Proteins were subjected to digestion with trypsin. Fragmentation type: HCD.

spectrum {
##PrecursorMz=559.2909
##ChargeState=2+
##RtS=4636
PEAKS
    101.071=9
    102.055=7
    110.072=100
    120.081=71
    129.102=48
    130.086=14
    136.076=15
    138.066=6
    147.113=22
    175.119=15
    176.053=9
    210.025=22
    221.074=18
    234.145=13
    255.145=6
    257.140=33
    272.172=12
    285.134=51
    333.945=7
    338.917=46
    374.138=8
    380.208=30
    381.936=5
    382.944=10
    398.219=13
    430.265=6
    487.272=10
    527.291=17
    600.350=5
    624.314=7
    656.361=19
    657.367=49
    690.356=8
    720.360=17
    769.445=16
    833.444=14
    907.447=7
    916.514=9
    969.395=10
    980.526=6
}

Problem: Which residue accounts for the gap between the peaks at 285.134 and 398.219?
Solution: For a gap of 113.085, the match is leucine or isoleucine (L/I), with residue mass 113.084.

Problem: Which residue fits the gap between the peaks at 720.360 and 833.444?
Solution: The observed gap, 113.084, agrees with the residue mass of leucine or isoleucine (L/I), 113.084.

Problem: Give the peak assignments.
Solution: 147.113 y1; 234.145 y2; 720.360 y6; 833.444 y7; 285.134 b2; 398.219 b3; 624.314 b5; 129.102 y1-H2O; 130.086 y1-NH3; 430.265 y4-CH4SO; 656.361 y6-CH4SO; 769.445 y7-CH4SO; 916.514 y8-CH4SO; 380.208 b3-H2O; 257.140 a2; 527.291 precursor-CH4SO(2+); 374.138 PEM[Oxidation] internal; 102.055 immonium E; 110.072 immonium H; 120.081 immonium F

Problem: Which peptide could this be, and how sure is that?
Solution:
1. HFLPEM[Oxidation]LSK, probability 0.99

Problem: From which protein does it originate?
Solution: Eukaryotic translation initiation factor 4 gamma 2 (EIF4G2, P78344), residues 576 to 584.

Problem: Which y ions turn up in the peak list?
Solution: y1, y2, y6 and y7.

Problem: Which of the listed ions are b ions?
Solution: b2, b3 and b5.